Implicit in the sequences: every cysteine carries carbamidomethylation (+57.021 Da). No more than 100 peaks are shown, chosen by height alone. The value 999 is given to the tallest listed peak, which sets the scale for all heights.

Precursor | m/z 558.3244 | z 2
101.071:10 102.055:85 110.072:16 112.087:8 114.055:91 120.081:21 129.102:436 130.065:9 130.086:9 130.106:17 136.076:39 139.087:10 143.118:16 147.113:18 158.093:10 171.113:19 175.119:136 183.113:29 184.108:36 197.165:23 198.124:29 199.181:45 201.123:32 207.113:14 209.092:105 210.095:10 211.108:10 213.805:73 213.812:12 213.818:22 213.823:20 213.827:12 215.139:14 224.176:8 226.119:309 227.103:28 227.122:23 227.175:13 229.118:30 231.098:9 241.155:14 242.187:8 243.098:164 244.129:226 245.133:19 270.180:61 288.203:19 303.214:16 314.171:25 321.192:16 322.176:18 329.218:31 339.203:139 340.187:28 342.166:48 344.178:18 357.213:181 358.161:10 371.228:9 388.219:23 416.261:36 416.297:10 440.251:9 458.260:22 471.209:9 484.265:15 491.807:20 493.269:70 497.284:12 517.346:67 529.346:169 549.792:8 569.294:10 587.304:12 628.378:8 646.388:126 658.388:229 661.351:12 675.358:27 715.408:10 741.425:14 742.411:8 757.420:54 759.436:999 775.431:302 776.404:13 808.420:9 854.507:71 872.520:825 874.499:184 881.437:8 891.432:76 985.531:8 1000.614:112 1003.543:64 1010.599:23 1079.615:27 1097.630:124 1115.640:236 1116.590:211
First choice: DKLTELQLR (high)
Theoretical neutral mass: 1114.6346 Da
Precursor mass error: -0.3 ppm
Intensity explained: 56%
Bonds covered: 8 of 8
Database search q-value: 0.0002
Protein: Transmembrane emp24 domain-containing protein 4 (TMED4, Q7Z7H5)
Protein positions: 151-159
Residues whose order the peaks leave open: none
Fragment ions: y6 759.436, y7 872.520, b2-H2O 226.119, precursor 1115.640, y5 658.388, b2 244.129, b3 357.213, y4 529.346, b3-H2O 339.203, y1 175.119, y8 1000.614, E immonium 102.055, y7-H2O 854.507, y3 416.261, a3 329.218, b3-NH3 340.187, b2-NH3 227.103, b2-H2O iso1 227.122, b4 458.260, y8-H2O(2+) 491.807, b2 iso1 245.133, y2 288.203, LT internal 215.139, y6-H2O 741.425, b5 587.304, b5-H2O 569.294, Q immonium 101.071, y1-NH3 158.093, TE internal 231.098, b4-H2O 440.251, y6-NH3 742.411, KL internal 242.187, R-NH3 immonium 112.087

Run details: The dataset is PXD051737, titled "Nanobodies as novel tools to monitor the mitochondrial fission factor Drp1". The sample was obtained from Homo sapiens. Conditions of this sample: strain: HEK293; material: cell lysate pull-down (bound fraction); extract: nanotrap immunoprecipitation. Digestion: trypsin. Spectrometer: Q Exactive HF. Fragment m/z values are singly charged equivalents where a charge could be assigned, and as recorded otherwise.